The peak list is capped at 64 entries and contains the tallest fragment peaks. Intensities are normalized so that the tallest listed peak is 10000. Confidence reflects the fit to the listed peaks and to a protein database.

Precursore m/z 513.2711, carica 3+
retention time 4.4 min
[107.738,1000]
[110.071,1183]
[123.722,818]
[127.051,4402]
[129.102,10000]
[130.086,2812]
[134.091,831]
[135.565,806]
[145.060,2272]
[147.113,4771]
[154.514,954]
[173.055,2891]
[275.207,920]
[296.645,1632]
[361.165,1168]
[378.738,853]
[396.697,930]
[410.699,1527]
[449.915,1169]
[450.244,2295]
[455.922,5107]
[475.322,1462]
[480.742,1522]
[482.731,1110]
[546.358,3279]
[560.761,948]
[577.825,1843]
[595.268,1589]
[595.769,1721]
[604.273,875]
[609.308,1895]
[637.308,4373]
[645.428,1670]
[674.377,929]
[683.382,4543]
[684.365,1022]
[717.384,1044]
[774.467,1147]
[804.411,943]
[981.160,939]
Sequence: GDPNHDKEVASLKK
Match probability: 99%
Monoisotopic mass: 1536.7896 Da | Precursor mass error: +1.2 ppm | Backbone bonds with an ion: 8 of 13 | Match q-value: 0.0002 | Protein: Rieske domain-containing protein (ASPBRDRAFT_43625, A0A1L9UKJ0) | Location: 145-158
Annotation: y1+ (147.11), y2+ (275.21), y4+ (475.32), y5+ (546.36), y6+ (645.43), y7+ (774.47), y10++ (577.83), y12++ (683.38), y12+++ (455.92), b2+ (173.06), y1-H2O+ (129.10), y1-NH3+ (130.09), y7-H2O++ (378.74), y12-H2O++ (674.38), a2+ (145.06), Imm-H (110.07)

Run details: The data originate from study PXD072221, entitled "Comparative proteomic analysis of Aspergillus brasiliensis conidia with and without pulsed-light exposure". The sample analysed here came from Aspergillus brasiliensis CBS 101740. Sample conditions: strain: CBS 101740; material: conidia; treatment: untreated control; dose: 0 J/cm2. The peptides result from digestion with trypsin. Acquisition instrument: Q Exactive HF.